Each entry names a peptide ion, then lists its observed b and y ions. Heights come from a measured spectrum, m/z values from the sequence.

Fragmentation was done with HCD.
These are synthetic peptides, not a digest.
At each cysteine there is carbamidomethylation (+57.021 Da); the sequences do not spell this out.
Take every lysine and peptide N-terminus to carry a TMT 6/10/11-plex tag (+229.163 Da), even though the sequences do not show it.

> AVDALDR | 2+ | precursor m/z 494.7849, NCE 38
m/z: 175.12 intensity: 100 id: y1
m/z: 290.15 intensity: 2 id: y2
m/z: 301.21 intensity: 13 id: b1
m/z: 400.28 intensity: 8 id: b2
m/z: 403.23 intensity: 1 id: y3
m/z: 474.27 intensity: 41 id: y4
m/z: 515.30 intensity: 44 id: b3
m/z: 586.34 intensity: 29 id: b4
m/z: 589.29 intensity: 4 id: y5
m/z: 688.36 intensity: 5 id: y6
m/z: 699.42 intensity: 10 id: b5
m/z: 814.45 intensity: 20 id: b6

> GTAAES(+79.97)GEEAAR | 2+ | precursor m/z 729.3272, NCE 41
m/z: 175.12 intensity: 100 id: y1
m/z: 287.19 intensity: 13 id: b1
m/z: 317.19 intensity: 34 id: y3
m/z: 388.24 intensity: 22 id: b2
m/z: 446.24 intensity: 14 id: y4
m/z: 459.28 intensity: 36 id: b3
m/z: 530.31 intensity: 38 id: b4
m/z: 632.30 intensity: 10 id: y6
m/z: 659.36 intensity: 11 id: b5

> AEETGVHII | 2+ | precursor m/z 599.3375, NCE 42
m/z: 132.10 intensity: 1 id: y1
m/z: 245.19 intensity: 3 id: y2
m/z: 301.21 intensity: 7 id: b1
m/z: 382.24 intensity: 3 id: y3
m/z: 430.25 intensity: 9 id: b2
m/z: 477.25 intensity: 8 id: b7++
m/z: 559.29 intensity: 14 id: b3
m/z: 660.34 intensity: 14 id: b4
m/z: 717.36 intensity: 100 id: b5
m/z: 816.43 intensity: 72 id: b6

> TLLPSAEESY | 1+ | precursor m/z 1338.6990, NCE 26
m/z: 331.22 intensity: 6 id: b1
m/z: 444.30 intensity: 24 id: b2
m/z: 557.39 intensity: 100 id: b3
m/z: 654.44 intensity: 3 id: b4
m/z: 741.47 intensity: 9 id: b5
m/z: 782.32 intensity: 31 id: y7
m/z: 812.51 intensity: 13 id: b6
m/z: 895.40 intensity: 8 id: y8
m/z: 941.55 intensity: 20 id: b7
m/z: 1008.49 intensity: 2 id: y9
m/z: 1070.59 intensity: 24 id: b8
m/z: 1157.63 intensity: 27 id: b9

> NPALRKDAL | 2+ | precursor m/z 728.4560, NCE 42
m/z: 344.21 intensity: 100 id: b1
m/z: 441.27 intensity: 9 id: b2
m/z: 512.30 intensity: 22 id: b3
m/z: 556.85 intensity: 19 id: y8++
m/z: 569.88 intensity: 6 id: b6++
m/z: 625.39 intensity: 18 id: b4
m/z: 627.39 intensity: 93 id: b7++
m/z: 662.91 intensity: 11 id: b8++
m/z: 675.42 intensity: 22 id: y4
m/z: 781.49 intensity: 12 id: b5
m/z: 831.52 intensity: 10 id: y5
m/z: 944.61 intensity: 6 id: y6
m/z: 1112.70 intensity: 45 id: y8

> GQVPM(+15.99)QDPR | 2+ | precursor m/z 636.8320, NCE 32
m/z: 175.12 intensity: 3 id: y1
m/z: 272.17 intensity: 100 id: y2
m/z: 415.25 intensity: 3 id: b2
m/z: 514.32 intensity: 14 id: b3
m/z: 759.35 intensity: 1 id: y6
m/z: 1001.49 intensity: 32 id: b7

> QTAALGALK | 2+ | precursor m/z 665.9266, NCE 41
m/z: 358.23 intensity: 89 id: b1
m/z: 376.28 intensity: 82 id: y1
m/z: 459.28 intensity: 63 id: b2
m/z: 489.36 intensity: 42 id: y2
m/z: 530.31 intensity: 87 id: b3
m/z: 560.40 intensity: 24 id: y3
m/z: 601.35 intensity: 100 id: b4
m/z: 617.42 intensity: 63 id: y4
m/z: 714.43 intensity: 40 id: b5
m/z: 730.50 intensity: 31 id: y5
m/z: 771.46 intensity: 53 id: b6
m/z: 801.54 intensity: 20 id: y6
m/z: 842.49 intensity: 31 id: b7
m/z: 872.58 intensity: 15 id: y7
m/z: 955.58 intensity: 10 id: b8
m/z: 973.62 intensity: 18 id: y8

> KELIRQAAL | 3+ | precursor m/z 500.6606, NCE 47
m/z: 132.10 intensity: 34 id: y1
m/z: 203.14 intensity: 16 id: y2
m/z: 294.22 intensity: 10 id: b1++
m/z: 336.21 intensity: 1 id: y6++
m/z: 358.74 intensity: 91 id: b2++
m/z: 402.23 intensity: 1 id: y4
m/z: 415.28 intensity: 100 id: b3++
m/z: 471.82 intensity: 39 id: b4++
m/z: 549.87 intensity: 27 id: b5++
m/z: 558.34 intensity: 13 id: y5
m/z: 613.90 intensity: 2 id: b6++
m/z: 649.42 intensity: 1 id: b7++
m/z: 671.42 intensity: 14 id: y6
m/z: 716.47 intensity: 4 id: b2
m/z: 784.50 intensity: 11 id: y7
m/z: 829.55 intensity: 3 id: b3
m/z: 913.55 intensity: 6 id: y8
m/z: 942.64 intensity: 4 id: b4

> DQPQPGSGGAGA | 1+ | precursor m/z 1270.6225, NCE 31
m/z: 345.20 intensity: 26 id: b1
m/z: 473.26 intensity: 47 id: b2
m/z: 570.31 intensity: 12 id: b3
m/z: 573.26 intensity: 68 id: y8
m/z: 698.37 intensity: 100 id: b4
m/z: 795.42 intensity: 3 id: b5
m/z: 798.37 intensity: 23 id: y10
m/z: 852.44 intensity: 11 id: b6
m/z: 939.47 intensity: 12 id: b7
m/z: 996.49 intensity: 7 id: b8
m/z: 1053.52 intensity: 7 id: b9
m/z: 1124.55 intensity: 8 id: b10
m/z: 1181.57 intensity: 7 id: b11

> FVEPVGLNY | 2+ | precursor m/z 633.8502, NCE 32
m/z: 182.08 intensity: 7 id: y1
m/z: 296.12 intensity: 19 id: y2
m/z: 377.24 intensity: 6 id: b1
m/z: 476.31 intensity: 13 id: b2
m/z: 605.35 intensity: 75 id: b3
m/z: 662.35 intensity: 2 id: y6
m/z: 702.40 intensity: 13 id: b4
m/z: 801.47 intensity: 45 id: b5
m/z: 858.49 intensity: 100 id: b6
m/z: 971.58 intensity: 31 id: b7
m/z: 1085.62 intensity: 5 id: b8

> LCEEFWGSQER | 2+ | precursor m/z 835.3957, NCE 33
m/z: 175.12 intensity: 100 id: y1
m/z: 304.16 intensity: 11 id: y2
m/z: 343.25 intensity: 78 id: b1
m/z: 432.22 intensity: 8 id: y3
m/z: 503.28 intensity: 28 id: b2
m/z: 519.25 intensity: 10 id: y4
m/z: 576.27 intensity: 35 id: y5
m/z: 632.33 intensity: 35 id: b3
m/z: 761.37 intensity: 70 id: b4
m/z: 762.35 intensity: 34 id: y6
m/z: 908.44 intensity: 68 id: b5
m/z: 909.42 intensity: 52 id: y7
m/z: 1038.46 intensity: 23 id: y8
m/z: 1094.52 intensity: 21 id: b6
m/z: 1151.54 intensity: 16 id: b7
m/z: 1167.51 intensity: 13 id: y9
m/z: 1238.57 intensity: 10 id: b8
m/z: 1327.54 intensity: 35 id: y10
m/z: 1366.63 intensity: 5 id: b9
m/z: 1495.67 intensity: 11 id: b10

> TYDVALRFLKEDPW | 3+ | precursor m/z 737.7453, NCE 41
m/z: 205.10 intensity: 5 id: y1
m/z: 302.15 intensity: 33 id: y2
m/z: 331.22 intensity: 19 id: b1
m/z: 417.18 intensity: 2 id: y3
m/z: 494.28 intensity: 9 id: b2
m/z: 524.80 intensity: 11 id: b7++
m/z: 598.34 intensity: 2 id: b8++
m/z: 609.31 intensity: 100 id: b3
m/z: 654.88 intensity: 4 id: b9++
m/z: 708.38 intensity: 32 id: b4
m/z: 779.41 intensity: 37 id: b5
m/z: 801.96 intensity: 7 id: y11++
m/z: 892.50 intensity: 7 id: b6
m/z: 903.48 intensity: 2 id: y5
m/z: 955.54 intensity: 4 id: b12++
m/z: 1163.63 intensity: 2 id: y7
m/z: 1308.75 intensity: 2 id: b9

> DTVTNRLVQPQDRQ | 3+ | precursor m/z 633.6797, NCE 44
m/z: 147.08 intensity: 39 id: y1
m/z: 303.18 intensity: 80 id: y2
m/z: 345.20 intensity: 100 id: b1
m/z: 418.20 intensity: 12 id: y3
m/z: 446.24 intensity: 89 id: b2
m/z: 458.76 intensity: 57 id: b6++
m/z: 545.31 intensity: 73 id: b3
m/z: 564.83 intensity: 28 id: b8++
m/z: 570.32 intensity: 4 id: y9++
m/z: 628.86 intensity: 34 id: b9++
m/z: 643.32 intensity: 61 id: y5
m/z: 646.36 intensity: 35 id: b4
m/z: 677.39 intensity: 6 id: b10++
m/z: 760.40 intensity: 23 id: b5
m/z: 771.37 intensity: 9 id: y6
m/z: 777.92 intensity: 6 id: y13++
m/z: 798.93 intensity: 10 id: b12++
m/z: 870.44 intensity: 17 id: y7
m/z: 983.53 intensity: 8 id: y8

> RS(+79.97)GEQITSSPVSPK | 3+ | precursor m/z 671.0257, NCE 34
m/z: 193.64 intensity: 1 id: b1++
m/z: 237.17 intensity: 11 id: y2++
m/z: 277.14 intensity: 4 id: b2++
m/z: 280.68 intensity: 6 id: y3++
m/z: 370.17 intensity: 12 id: b4++
m/z: 376.28 intensity: 23 id: y1
m/z: 378.74 intensity: 35 id: y5++
m/z: 386.27 intensity: 2 id: b1
m/z: 422.26 intensity: 7 id: y6++
m/z: 434.20 intensity: 57 id: b5++
m/z: 473.33 intensity: 100 id: y2
m/z: 490.74 intensity: 41 id: b6++
m/z: 541.27 intensity: 14 id: b7++
m/z: 560.36 intensity: 71 id: y3
m/z: 584.78 intensity: 7 id: b8++
m/z: 610.29 intensity: 59 id: b3
m/z: 628.30 intensity: 10 id: b9++
m/z: 659.43 intensity: 12 id: y4
m/z: 676.82 intensity: 2 id: b10++
m/z: 726.36 intensity: 8 id: b11++
m/z: 739.33 intensity: 2 id: b4
m/z: 756.48 intensity: 48 id: y5
m/z: 769.87 intensity: 2 id: b12++
m/z: 843.51 intensity: 9 id: y6
m/z: 867.39 intensity: 1 id: b5
m/z: 930.55 intensity: 9 id: y7
m/z: 980.48 intensity: 2 id: b6
m/z: 1031.59 intensity: 7 id: y8
m/z: 1144.68 intensity: 1 id: y9